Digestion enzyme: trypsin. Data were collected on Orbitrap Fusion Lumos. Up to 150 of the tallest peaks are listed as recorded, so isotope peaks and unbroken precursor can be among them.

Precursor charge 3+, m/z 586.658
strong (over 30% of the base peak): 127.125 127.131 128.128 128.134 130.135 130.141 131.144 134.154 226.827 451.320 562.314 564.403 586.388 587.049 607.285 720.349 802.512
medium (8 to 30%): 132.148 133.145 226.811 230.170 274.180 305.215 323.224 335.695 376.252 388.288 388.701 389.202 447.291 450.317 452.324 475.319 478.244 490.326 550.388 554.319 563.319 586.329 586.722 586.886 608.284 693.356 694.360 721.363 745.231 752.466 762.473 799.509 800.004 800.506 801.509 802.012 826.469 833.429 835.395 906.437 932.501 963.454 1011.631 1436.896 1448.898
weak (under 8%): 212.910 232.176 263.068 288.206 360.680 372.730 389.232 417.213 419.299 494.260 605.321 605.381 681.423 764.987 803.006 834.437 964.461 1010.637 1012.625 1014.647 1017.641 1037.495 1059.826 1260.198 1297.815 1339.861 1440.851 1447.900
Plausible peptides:
#1 (+304.21)-ADNDLVDM(+15.99)IK(+304.21) (prob. 99%)
Modifications: a TMTpro tag on the N-terminus, oxidation on M8 and a TMTpro tag on K10
Monoisotopic mass: 1756.9526 Da
Share of listed intensity explained: 46%
Backbone bonds with an ion: 7 of 9
Order taken from the database: D2-N3, D7-M8
Peak labels:
451.32 → y1+
564.40 → y2+
826.47 → y4+
376.25 → b1+
605.32 → b3+
720.35 → b4+
833.43 → b5+
932.50 → b6+
762.47 → y4-CH4SO+
305.22 → cleaved tag
127.13 → reporter
127.13 → reporter
128.13 → reporter
128.13 → reporter
130.14 → reporter
130.14 → reporter
131.14 → reporter
132.15 → reporter
133.15 → reporter
134.15 → reporter
452.32 → y1+ isotope
834.44 → b5+ isotope
Probably mixed in: (+304.21)-AADMTGADIEAMTR [z=3] - b2+ 447.29, y4+ 478.24, b3+ 562.31, y5+ 607.29, b4+ 693.36, y7+ 835.40, y8+ 906.44, y9+ 963.45, b8+ 1037.50